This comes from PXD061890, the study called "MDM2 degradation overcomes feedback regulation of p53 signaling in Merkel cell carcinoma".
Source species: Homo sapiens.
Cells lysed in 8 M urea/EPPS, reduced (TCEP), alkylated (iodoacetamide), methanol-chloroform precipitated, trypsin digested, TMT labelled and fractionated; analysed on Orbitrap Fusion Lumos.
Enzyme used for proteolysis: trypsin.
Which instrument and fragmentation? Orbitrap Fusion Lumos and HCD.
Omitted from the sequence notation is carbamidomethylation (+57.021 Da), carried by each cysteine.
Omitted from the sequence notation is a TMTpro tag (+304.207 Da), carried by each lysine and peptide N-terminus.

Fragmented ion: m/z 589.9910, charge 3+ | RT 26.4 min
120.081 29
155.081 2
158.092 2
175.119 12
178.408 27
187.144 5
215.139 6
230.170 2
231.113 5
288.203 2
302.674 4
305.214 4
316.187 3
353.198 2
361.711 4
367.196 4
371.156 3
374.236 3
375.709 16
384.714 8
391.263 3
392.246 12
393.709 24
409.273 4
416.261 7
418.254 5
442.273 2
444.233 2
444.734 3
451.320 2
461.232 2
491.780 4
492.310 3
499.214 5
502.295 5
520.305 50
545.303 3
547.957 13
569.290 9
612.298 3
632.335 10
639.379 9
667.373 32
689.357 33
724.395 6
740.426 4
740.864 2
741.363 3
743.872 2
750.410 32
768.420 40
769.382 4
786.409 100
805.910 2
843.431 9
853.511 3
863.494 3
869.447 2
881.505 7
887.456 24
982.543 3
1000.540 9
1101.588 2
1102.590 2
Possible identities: {"SQFTITPGSEQIR": 0.99}
Elemental formula: C71[13C]7H127N19[15N]2O25
Mass error: +1.4 ppm
Matched intensity: 78%
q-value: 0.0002
Protein match: Aconitate hydratase, mitochondrial (ACO2, Q99798)
Position in protein: 412-424
Species: Homo sapiens
Precursor neutral mass: 1766.951 Da
Interpreted peaks: 120.081: immonium F, 155.081: PG internal, 158.092: y1-NH3, 175.119: y1, 187.144: TI-CO internal, 215.139: TI internal, 288.203: y2, 305.214: tag ion, 316.187: TIT internal, 371.156: PGSE internal, 392.246: b1, 393.709: y7 2+, 416.261: y3, 444.233: y8 2+, 444.734: y8 2+ 13C, 492.310: a2, 499.214: PGSEQ internal, 502.295: b2-H2O, 520.305: b2, 545.303: y4, 612.298: PGSEQI internal, 632.335: y5, 639.379: a3, 667.373: b3, 689.357: y6, 740.426: a4, 750.410: b4-H2O, 768.420: b4, 769.382: y7-NH3, 786.409: y7, 853.511: a5, 863.494: b5-H2O, 869.447: y8-H2O, 881.505: b5, 887.456: y8, 982.543: b6, 1000.540: y9, 1101.588: y10, 1102.590: y10 13C